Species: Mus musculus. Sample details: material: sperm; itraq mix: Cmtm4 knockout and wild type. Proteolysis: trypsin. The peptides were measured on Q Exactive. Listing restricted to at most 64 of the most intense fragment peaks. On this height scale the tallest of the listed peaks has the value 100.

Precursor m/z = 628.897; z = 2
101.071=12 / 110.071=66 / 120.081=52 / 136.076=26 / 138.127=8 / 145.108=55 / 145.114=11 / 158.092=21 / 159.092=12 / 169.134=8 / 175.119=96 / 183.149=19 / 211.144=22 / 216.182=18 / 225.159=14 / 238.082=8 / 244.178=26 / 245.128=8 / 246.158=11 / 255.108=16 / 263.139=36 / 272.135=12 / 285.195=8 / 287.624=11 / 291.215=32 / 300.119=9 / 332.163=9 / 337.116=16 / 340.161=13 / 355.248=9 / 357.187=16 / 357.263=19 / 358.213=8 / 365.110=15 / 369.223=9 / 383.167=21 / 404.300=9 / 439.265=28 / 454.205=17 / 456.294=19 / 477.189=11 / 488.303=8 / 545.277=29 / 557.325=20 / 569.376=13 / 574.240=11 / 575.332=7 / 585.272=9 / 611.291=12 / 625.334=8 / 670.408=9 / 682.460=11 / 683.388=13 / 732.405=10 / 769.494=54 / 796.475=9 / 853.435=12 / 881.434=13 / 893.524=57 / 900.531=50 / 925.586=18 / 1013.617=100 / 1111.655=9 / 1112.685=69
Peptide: [+144.1021]-VLMSLLPLAR [0.99]
Modified residues: an iTRAQ 4-plex tag on the N-terminus; Matched intensity: 42%; Backbone bonds with an ion: 8 of 9; Taxon: Mus musculus; Precursor neutral mass: 1255.779 Da
Assigned peaks: 145.108: whole tag | 158.092: y1-17 | 175.119: y1 | 216.182: a1 | 244.178: b1 | 246.158: y2 | 285.195: y5^2 | 332.163: LMS internal | 357.263: b2 | 439.265: y4-17 | 456.294: y4 | 488.303: b3 | 557.325: b4-18 | 569.376: y5 | 575.332: b4 | 670.408: b5-18 | 682.460: y6 | 769.494: y7 | 900.531: y8 | 1013.617: y9